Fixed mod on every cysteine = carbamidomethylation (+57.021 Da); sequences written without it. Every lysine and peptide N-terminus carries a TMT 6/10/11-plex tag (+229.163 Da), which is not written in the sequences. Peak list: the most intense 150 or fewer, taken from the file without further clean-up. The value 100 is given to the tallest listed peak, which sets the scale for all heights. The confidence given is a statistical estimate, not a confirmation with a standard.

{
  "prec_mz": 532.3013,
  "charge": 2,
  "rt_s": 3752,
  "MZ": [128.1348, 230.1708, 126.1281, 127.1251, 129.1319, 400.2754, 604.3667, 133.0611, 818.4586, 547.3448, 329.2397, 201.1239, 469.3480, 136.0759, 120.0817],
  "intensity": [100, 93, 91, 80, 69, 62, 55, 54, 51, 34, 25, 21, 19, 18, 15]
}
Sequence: VAFGVDLN
Reliability: firm, 99%
Close rivals: -
Molecular formula: C46[13C]4H79N10[15N]O14 | Monoisotopic mass: 1062.5913 Da | Precursor error: -3.0 ppm | Share of listed intensity explained: 93% | Bonds covered: 6 of 7 | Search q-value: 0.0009 | Neutral mass: 1062.588 Da | Peptide ends: one end was not made by the enzyme | Stretches of unproven order: V5-D6
Ion assignments:
m/z 133.0611: y1 +N
m/z 329.2397: b1 +V
m/z 400.2754: b2 +A
m/z 547.3448: b3 +F
m/z 604.3667: b4 +G
m/z 818.4586: b6 +VD
m/z 120.0817: F immonium
m/z 230.1708: whole tag
m/z 126.1281: reporter
m/z 127.1251: reporter
m/z 128.1348: reporter
m/z 129.1319: reporter

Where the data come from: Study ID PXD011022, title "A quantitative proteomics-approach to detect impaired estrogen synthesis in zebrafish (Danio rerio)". Sample source (organism): Danio rerio. Conditions of this sample: material: liver; time: 21 days exposure. Peptides were generated by digestion with trypsin. MS instrument: Q Exactive.